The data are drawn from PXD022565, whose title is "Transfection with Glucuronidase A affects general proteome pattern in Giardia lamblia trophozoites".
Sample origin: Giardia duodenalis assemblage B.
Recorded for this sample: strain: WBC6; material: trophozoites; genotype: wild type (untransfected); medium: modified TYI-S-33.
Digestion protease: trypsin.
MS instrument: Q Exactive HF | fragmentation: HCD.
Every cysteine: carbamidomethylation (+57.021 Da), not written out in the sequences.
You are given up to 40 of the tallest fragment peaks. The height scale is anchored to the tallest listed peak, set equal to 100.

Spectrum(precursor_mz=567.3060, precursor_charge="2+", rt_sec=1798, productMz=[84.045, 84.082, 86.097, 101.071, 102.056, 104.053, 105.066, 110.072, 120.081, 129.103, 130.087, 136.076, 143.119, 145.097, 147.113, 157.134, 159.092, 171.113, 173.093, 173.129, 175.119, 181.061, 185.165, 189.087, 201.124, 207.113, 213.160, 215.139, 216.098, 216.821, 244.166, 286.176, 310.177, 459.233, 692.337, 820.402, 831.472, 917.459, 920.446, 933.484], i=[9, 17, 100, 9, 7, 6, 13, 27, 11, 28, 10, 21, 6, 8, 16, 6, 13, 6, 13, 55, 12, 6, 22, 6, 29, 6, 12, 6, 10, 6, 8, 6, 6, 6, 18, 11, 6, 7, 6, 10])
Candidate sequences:
1) SLLGSSVVDEK, 90%
Modified residues: none
Precursor mass error: -0.1 ppm
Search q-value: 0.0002
Stretches of unproven order: S1-L2, G4-E10
Peak assignments: L/I immonium at 86.097, a2 at 173.129, b2 at 201.124, y1-18 at 129.103, K-17 immonium at 84.082, y1 at 147.113, y8 at 820.402, y1-17 at 130.087, y9 at 933.484, E-18 immonium at 84.045, E immonium at 102.056, int SVV at 286.176